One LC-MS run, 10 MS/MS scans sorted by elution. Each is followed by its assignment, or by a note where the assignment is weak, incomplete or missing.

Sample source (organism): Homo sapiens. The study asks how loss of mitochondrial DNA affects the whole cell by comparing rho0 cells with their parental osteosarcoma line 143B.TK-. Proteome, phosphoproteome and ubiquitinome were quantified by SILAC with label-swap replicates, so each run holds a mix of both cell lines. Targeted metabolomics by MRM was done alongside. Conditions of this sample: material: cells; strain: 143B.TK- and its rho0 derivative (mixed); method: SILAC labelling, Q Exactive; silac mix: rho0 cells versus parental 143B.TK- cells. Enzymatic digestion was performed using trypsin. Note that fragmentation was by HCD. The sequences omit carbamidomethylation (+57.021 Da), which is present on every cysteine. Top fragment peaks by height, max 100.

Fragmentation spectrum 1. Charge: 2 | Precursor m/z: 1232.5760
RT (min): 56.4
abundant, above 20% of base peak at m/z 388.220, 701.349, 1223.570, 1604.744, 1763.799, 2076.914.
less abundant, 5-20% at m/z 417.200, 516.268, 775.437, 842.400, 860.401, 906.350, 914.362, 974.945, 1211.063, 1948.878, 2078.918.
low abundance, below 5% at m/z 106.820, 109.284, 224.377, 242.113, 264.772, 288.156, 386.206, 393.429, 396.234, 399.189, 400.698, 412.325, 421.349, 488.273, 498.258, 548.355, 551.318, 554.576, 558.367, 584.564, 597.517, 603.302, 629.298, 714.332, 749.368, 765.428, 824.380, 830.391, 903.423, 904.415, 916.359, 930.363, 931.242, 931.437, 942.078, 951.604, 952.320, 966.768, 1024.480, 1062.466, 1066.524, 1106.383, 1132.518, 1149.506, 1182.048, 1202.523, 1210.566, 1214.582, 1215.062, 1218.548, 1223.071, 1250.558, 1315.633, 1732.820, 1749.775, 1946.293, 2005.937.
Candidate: TVSEVSEQPKETSMTEPSEPGSK (confident, 99%)
Molecular formula: C101H166N26O43S
Share of listed intensity explained: 70%
Peak identities: y4 at 388.22 | y7 at 701.35 | y8 at 830.39 | y9 at 931.44 | y10 at 1062.47 | y11 at 1149.51 | y12 at 1250.56 | y15 at 1604.74 | y16 at 1732.82 | y18 at 1948.88 | y18²⁺ at 974.95 | y19²⁺ at 1024.48 | y21²⁺ at 1132.52 | y22²⁺ at 1182.05 | b3 at 288.16 | b4 at 417.20 | b5 at 516.27 | b6 at 603.30 | b8 at 860.40 | b11 at 1214.58 | b12 at 1315.63 | b16 at 1763.80 | b19 at 2076.91 | b4-H2O at 399.19 | b5-H2O at 498.26 | b7-H2O at 714.33 | b8-H2O at 842.40 | a5 at 488.27 | prec-H2O²⁺ at 1223.57 | internal-PGS at 242.11

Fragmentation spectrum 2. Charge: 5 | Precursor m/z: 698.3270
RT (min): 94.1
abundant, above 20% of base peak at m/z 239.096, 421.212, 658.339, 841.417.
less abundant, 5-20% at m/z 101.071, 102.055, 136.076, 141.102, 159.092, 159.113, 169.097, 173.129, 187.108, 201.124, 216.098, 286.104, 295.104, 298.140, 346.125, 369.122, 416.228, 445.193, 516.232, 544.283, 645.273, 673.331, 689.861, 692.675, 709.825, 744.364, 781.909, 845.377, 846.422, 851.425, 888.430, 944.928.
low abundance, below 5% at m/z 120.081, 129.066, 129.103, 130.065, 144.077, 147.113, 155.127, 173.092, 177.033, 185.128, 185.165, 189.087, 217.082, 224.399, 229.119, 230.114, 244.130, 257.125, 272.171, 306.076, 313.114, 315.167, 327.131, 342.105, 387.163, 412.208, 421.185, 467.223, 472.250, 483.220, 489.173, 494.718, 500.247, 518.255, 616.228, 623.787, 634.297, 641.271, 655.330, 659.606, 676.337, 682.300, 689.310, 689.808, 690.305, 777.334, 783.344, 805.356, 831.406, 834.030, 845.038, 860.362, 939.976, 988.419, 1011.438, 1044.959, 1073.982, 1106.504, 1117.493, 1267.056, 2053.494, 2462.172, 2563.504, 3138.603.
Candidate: VSEEAESQQQWDTSKGEQVSQNGLPAEQGSPR at M+1 (probable, 90%)
Molecular formula: C143H224N44O58
Share of listed intensity explained: 54%
Peak identities: y2 at 272.17 | y4 at 416.23 | y5 at 544.28 | y6 at 673.33 | y7 at 744.36 | y8 at 841.42 | y8²⁺ at 421.21 | b2 at 187.11 | b4 at 445.19 | b5 at 516.23 | b6 at 645.27 | b8 at 860.36 | b9 at 988.42 | b19²⁺ at 1073.98 | b20²⁺ at 1117.49 | b23²⁺ at 1267.06 | y8-H2O²⁺ at 412.21 | b2-H2O at 169.10 | b3-H2O at 298.14 | a2 at 159.11 | internal-TS at 189.09 | internal-SQ at 216.10 | internal-SE at 217.08 | internal-QQ at 257.13 | internal-KGE at 315.17 | internal-SEE at 346.13 | internal-SQNG at 387.16 | internal-PAEQG at 483.22 | immonium Q at 101.07 | immonium E at 102.06 | immonium W at 159.09

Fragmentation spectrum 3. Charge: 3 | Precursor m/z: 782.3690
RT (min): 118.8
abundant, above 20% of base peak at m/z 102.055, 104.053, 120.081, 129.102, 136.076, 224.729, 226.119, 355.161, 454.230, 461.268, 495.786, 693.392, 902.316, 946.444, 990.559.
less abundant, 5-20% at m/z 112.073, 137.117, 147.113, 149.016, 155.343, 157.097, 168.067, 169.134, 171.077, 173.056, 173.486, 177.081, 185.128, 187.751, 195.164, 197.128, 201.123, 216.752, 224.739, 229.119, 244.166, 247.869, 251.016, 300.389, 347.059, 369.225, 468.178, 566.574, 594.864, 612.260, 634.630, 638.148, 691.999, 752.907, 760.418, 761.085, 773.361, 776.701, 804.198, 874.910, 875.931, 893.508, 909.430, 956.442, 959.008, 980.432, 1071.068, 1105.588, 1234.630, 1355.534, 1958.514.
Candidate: PQEVPQEN[+0.9840]GMEDPSISFSKPK (probable, 90%); or PQEVPQ[+0.9840]ENGMEDPSISFSKPK (unlikely, 10%)
Molecular formula: C101H157N25O37S
Share of listed intensity explained: 58%
Peak identities, assuming the first: y1 at 147.11 | y2 at 244.17 | y6 at 693.39 | y8 at 893.51 | y9 at 990.56 | y9²⁺ at 495.79 | y10 at 1105.59 | y11 at 1234.63 | y17²⁺ at 946.44 | b2 at 226.12 | b3 at 355.16 | b4 at 454.23 | b9 at 980.43 | b12 at 1355.53 | y1-H2O at 129.10 | prec-NH3³⁺ at 776.70 | internal-VP-CO at 169.13 | internal-N[+0.9840]G at 173.06 | internal-VP at 197.13 | internal-SI at 201.12 | internal-EV at 229.12 | immonium E at 102.06 | immonium M at 104.05 | immonium F at 120.08

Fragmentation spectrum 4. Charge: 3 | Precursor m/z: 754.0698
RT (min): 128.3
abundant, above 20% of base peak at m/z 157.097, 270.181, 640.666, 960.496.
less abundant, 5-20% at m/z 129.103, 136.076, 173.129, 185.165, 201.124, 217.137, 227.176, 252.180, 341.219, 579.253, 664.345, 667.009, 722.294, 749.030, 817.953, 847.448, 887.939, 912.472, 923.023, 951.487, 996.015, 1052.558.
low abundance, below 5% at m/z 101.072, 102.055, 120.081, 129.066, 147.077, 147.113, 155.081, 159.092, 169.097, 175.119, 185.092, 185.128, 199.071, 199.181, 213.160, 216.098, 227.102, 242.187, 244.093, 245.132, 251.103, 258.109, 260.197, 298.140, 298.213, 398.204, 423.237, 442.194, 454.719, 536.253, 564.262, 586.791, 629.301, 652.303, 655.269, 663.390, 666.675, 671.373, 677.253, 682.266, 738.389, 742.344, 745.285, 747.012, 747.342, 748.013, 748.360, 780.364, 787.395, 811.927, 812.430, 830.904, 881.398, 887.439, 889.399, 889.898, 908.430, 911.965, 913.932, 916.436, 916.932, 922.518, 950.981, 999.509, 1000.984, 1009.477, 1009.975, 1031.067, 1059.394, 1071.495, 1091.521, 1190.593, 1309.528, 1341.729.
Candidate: [+43.0058]-LLAPEAGSHPQQTQKLEEIK (probable, 90%)
Molecular formula: C98H162N28O33
Share of listed intensity explained: 59%
Peak identities: y1 at 147.11 | y2 at 260.20 | y11 at 1341.73 | y11²⁺ at 671.37 | y14²⁺ at 811.93 | y15²⁺ at 847.45 | y16²⁺ at 911.97 | y17²⁺ at 960.50 | y17³⁺ at 640.67 | y18²⁺ at 996.02 | y18³⁺ at 664.35 | y19²⁺ at 1052.56 | b1 at 157.10 | b2 at 270.18 | b3 at 341.22 | y17-H2O²⁺ at 951.49 | a1 at 129.10 | a2 at 242.19 | internal-AG at 129.07 | internal-AP at 169.10 | internal-LA at 185.13 | internal-AGS at 216.10 | internal-PE at 227.10 | internal-EAG at 258.11 | internal-APE at 298.14 | internal-PEAGS at 442.19 | internal-PEAGSH at 579.25 | immonium Q at 101.07 | immonium E at 102.06 | y14²⁺+i at 812.43 | y16²⁺+i at 912.47

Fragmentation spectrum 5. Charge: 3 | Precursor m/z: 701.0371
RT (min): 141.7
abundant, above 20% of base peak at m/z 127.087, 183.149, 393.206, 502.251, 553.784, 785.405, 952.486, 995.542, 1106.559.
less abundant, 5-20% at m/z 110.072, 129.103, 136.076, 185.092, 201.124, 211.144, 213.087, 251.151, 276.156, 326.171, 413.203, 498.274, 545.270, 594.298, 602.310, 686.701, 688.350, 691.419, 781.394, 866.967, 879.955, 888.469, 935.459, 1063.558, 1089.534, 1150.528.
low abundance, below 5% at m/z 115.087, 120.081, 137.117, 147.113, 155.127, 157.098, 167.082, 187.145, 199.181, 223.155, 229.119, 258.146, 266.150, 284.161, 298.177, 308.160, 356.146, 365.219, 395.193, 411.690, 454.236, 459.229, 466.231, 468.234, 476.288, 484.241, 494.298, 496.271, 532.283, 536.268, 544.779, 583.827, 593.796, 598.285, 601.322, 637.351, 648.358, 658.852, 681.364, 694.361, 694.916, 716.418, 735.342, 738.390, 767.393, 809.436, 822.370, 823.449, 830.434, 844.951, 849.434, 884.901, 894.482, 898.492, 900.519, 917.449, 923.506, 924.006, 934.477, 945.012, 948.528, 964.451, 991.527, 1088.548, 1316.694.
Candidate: DPLSANHSLK[+43.0058]PLPSVPEEK (confident, 99%)
Molecular formula: C92H149N25O31
Share of listed intensity explained: 71%
Peak identities: y1 at 147.11 | y2 at 276.16 | y4 at 502.25 | y5 at 601.32 | y6 at 688.35 | y7 at 785.41 | y7²⁺ at 393.21 | y8 at 898.49 | y9 at 995.54 | y9²⁺ at 498.27 | y10²⁺ at 583.83 | y14²⁺ at 809.44 | y15²⁺ at 844.95 | y16²⁺ at 888.47 | y17²⁺ at 945.01 | b2 at 213.09 | b3 at 326.17 | b4 at 413.20 | b5 at 484.24 | b6 at 598.29 | b7 at 735.34 | b8 at 822.37 | b8²⁺ at 411.69 | b9 at 935.46 | b9²⁺ at 468.23 | b10 at 1106.56 | b10²⁺ at 553.78 | b11²⁺ at 602.31 | b12 at 1316.69 | b12²⁺ at 658.85 | y1-H2O at 129.10 | y2-H2O at 258.15 | y7-H2O at 767.39 | y16-NH3²⁺ at 879.96 | b3-H2O at 308.16 | b4-H2O at 395.19 | b5-H2O at 466.23 | b9-H2O at 917.45 | b9-H2O²⁺ at 459.23 | b10-H2O at 1088.55 | b10-NH3 at 1089.53 | b10-H2O²⁺ at 544.78 | b10-NH3²⁺ at 545.27 | b11-NH3²⁺ at 593.80 | a2 at 185.09 | a3 at 298.18 | internal-PL-CO at 183.15 | internal-LS at 201.12 | internal-PL at 211.14 | internal-PSV-H2O at 266.15 | internal-PSV at 284.16 | internal-PEE at 356.15 | internal-PLPSV at 494.30 | immonium H at 110.07 | b11-NH3²⁺+i at 594.30

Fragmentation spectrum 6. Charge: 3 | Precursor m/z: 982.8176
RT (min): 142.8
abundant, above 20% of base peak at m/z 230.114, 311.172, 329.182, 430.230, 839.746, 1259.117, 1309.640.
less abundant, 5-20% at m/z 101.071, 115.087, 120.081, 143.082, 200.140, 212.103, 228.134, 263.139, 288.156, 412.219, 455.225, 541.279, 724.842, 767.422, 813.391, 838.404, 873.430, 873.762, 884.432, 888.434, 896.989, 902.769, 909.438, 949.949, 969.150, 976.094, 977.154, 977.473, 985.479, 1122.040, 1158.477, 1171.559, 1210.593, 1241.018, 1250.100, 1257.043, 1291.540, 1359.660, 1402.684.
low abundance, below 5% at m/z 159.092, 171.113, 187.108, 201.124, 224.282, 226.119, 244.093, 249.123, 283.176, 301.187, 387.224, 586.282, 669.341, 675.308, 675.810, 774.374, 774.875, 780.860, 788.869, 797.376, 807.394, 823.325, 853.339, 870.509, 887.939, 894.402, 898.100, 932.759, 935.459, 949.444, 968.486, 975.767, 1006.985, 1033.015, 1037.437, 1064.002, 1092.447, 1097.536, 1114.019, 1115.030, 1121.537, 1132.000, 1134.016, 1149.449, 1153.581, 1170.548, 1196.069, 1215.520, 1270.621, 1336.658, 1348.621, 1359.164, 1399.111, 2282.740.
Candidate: [+43.0058]-VSVTPPEESQNSDTPPRPDRLPLDEK (probable, 90%)
Molecular formula: C124H200N36O47
Share of listed intensity explained: 52%
Peak identities: y7 at 870.51 | y13²⁺ at 767.42 | y18²⁺ at 1033.02 | y19²⁺ at 1097.54 | y21²⁺ at 1210.59 | y22²⁺ at 1259.12 | y23²⁺ at 1309.64 | y23³⁺ at 873.43 | y24²⁺ at 1359.16 | y25²⁺ at 1402.68 | y25³⁺ at 935.46 | b1 at 143.08 | b2 at 230.11 | b3 at 329.18 | b4 at 430.23 | y22-H2O²⁺ at 1250.10 | b2-H2O at 212.10 | b3-H2O at 311.17 | b4-H2O at 412.22 | a1 at 115.09 | a3 at 301.19 | prec-NH3³⁺ at 977.15 | internal-SV at 187.11 | internal-VT at 201.12 | internal-SVT at 288.16 | immonium Q at 101.07 | y23³⁺+i at 873.76 | y24²⁺+i at 1359.66

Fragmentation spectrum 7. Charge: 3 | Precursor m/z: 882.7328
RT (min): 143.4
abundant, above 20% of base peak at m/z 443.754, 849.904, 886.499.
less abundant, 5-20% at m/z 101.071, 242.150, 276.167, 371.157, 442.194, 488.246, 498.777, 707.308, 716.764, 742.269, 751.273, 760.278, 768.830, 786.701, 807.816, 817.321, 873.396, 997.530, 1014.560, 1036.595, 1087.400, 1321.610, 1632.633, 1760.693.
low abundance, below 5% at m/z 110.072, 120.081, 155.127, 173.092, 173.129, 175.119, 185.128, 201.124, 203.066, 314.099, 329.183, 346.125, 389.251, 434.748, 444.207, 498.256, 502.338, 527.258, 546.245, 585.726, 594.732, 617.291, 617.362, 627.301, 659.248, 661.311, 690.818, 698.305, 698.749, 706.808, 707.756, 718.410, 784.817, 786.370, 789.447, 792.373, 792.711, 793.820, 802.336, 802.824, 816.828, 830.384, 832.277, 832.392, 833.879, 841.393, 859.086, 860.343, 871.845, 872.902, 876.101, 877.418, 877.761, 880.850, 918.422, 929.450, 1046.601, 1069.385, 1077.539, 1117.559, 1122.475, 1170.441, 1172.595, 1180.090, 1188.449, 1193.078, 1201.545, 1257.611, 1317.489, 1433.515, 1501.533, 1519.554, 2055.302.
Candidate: ESDM[+15.9949]EHSPSATEDSLQPATDLLTR (confident, 99%)
Molecular formula: C107H172N30O46S
Share of listed intensity explained: 62%
Peak identities: y1 at 175.12 | y2 at 276.17 | y3 at 389.25 | y4 at 502.34 | y5 at 617.36 | y6 at 718.41 | y7 at 789.45 | y8 at 886.50 | y8²⁺ at 443.75 | y9 at 1014.56 | b7 at 832.28 | b10 at 1087.40 | b11 at 1188.45 | b11²⁺ at 594.73 | b12 at 1317.49 | b12²⁺ at 659.25 | b13²⁺ at 716.76 | b14 at 1519.55 | b14²⁺ at 760.28 | b15 at 1632.63 | b15²⁺ at 816.83 | b16 at 1760.69 | b16²⁺ at 880.85 | y8-H2O²⁺ at 434.75 | y9-NH3 at 997.53 | y9-H2O²⁺ at 498.78 | b3-H2O at 314.10 | b10-H2O at 1069.39 | b11-H2O at 1170.44 | b11-H2O²⁺ at 585.73 | b13-H2O²⁺ at 707.76 | b14-H2O at 1501.53 | b14-H2O²⁺ at 751.27 | b15-H2O²⁺ at 807.82 | b16-H2O²⁺ at 871.85 | internal-AT at 173.09 | internal-SL-CO at 173.13 | internal-SL at 201.12 | internal-SD at 203.07 | internal-LQ at 242.15 | internal-SLQ at 329.18 | internal-TED at 346.13 | internal-DSLQ at 444.21 | internal-PATDL at 498.26 | immonium Q at 101.07 | immonium H at 110.07

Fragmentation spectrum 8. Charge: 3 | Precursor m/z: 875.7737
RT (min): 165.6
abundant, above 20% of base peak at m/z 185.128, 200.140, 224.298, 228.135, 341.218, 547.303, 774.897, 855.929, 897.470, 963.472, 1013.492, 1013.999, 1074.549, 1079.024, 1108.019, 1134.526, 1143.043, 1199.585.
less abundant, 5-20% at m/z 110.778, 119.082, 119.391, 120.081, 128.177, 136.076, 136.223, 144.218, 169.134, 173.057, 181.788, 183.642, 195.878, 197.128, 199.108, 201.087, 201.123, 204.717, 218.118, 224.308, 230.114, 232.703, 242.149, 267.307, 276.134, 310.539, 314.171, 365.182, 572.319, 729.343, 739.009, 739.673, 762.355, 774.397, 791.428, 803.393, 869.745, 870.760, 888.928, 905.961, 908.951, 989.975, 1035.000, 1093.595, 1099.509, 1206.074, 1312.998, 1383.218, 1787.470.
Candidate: NLLQMTDVYYSPTSVRNPELER (probable, 90%)
Molecular formula: C114H181N31O38S
Share of listed intensity explained: 44%
Peak identities: y13²⁺ at 774.40 | y14²⁺ at 855.93 | y17²⁺ at 1013.49 | y18²⁺ at 1079.02 | y19²⁺ at 1143.04 | y20²⁺ at 1199.59 | b2 at 228.14 | b3 at 341.22 | y19-NH3²⁺ at 1134.53 | a2 at 200.14 | immonium Y at 136.08 | y13²⁺+i at 774.90 | y17²⁺+i at 1014.00

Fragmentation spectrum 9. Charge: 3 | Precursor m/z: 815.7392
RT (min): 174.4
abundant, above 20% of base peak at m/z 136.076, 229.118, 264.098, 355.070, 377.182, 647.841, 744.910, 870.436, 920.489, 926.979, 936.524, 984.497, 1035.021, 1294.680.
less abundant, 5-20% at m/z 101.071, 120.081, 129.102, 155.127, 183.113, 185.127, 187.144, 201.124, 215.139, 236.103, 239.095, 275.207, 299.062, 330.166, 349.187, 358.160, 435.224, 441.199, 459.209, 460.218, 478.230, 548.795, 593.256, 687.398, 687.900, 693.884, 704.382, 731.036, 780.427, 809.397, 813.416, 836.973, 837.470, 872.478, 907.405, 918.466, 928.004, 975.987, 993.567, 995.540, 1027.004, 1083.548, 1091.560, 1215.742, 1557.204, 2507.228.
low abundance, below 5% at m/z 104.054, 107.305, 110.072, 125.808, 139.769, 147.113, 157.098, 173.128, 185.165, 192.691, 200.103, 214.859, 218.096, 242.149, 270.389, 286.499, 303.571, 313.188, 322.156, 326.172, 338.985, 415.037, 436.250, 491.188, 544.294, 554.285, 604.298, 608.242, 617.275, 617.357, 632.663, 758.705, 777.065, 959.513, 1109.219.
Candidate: [+43.0058]-GYLTDLNSMIPTHGGDINDIKK (confident, 99%)
Molecular formula: C105H169N29O36S
Share of listed intensity explained: 58%
Peak identities: y1 at 147.11 | y2 at 275.21 | y5 at 617.36 | y9 at 959.51 | y10²⁺ at 548.80 | y12 at 1294.68 | y12²⁺ at 647.84 | y13²⁺ at 704.38 | y15²⁺ at 813.42 | y16²⁺ at 870.44 | y17²⁺ at 926.98 | y18²⁺ at 984.50 | y19²⁺ at 1035.02 | y20²⁺ at 1091.56 | b2 at 264.10 | b3 at 377.18 | b4 at 478.23 | b5 at 593.26 | b8 at 907.41 | y1-H2O at 129.10 | y17-NH3²⁺ at 918.47 | y18-NH3²⁺ at 975.99 | b4-H2O at 460.22 | a2 at 236.10 | a3 at 349.19 | internal-LT-CO at 187.14 | internal-DL-CO at 201.12 | internal-LT at 215.14 | internal-DL at 229.12 | internal-LTD at 330.17 | immonium M at 104.05 | immonium H at 110.07 | immonium Y at 136.08

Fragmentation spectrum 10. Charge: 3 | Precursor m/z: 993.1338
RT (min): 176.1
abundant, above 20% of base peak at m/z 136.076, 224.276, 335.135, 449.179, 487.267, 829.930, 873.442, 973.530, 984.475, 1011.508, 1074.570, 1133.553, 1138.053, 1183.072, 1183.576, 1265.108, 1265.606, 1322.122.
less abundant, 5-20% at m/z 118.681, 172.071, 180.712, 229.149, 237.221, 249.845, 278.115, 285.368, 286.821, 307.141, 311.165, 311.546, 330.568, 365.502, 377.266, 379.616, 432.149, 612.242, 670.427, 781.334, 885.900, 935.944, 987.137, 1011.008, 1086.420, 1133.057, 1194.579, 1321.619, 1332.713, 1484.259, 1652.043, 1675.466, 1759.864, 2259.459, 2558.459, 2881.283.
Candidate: NGYNYTDQFGASPTEGSLTPFIHNAFK at M+1 (likely, 70%); or NGYNYTDQ[+0.9840]FGASPTEGSLTPFIHNAFK (unlikely, 20%)
Peak identities, assuming the first: y8 at 973.53 | y8²⁺ at 487.27 | y9 at 1074.57 | y15²⁺ at 829.93 | y16²⁺ at 873.44 | y19²⁺ at 1011.01 | y22²⁺ at 1183.07 | y24²⁺ at 1321.62 | b2 at 172.07 | b3 at 335.14 | b4 at 449.18 | b5 at 612.24 | b4-NH3 at 432.15 | b9-NH3 at 1086.42 | a3 at 307.14 | prec-NH3³⁺ at 987.14 | internal-YN at 278.12 | immonium Y at 136.08 | y19²⁺+i at 1011.51 | y22²⁺+i at 1183.58 | y24²⁺+i at 1322.12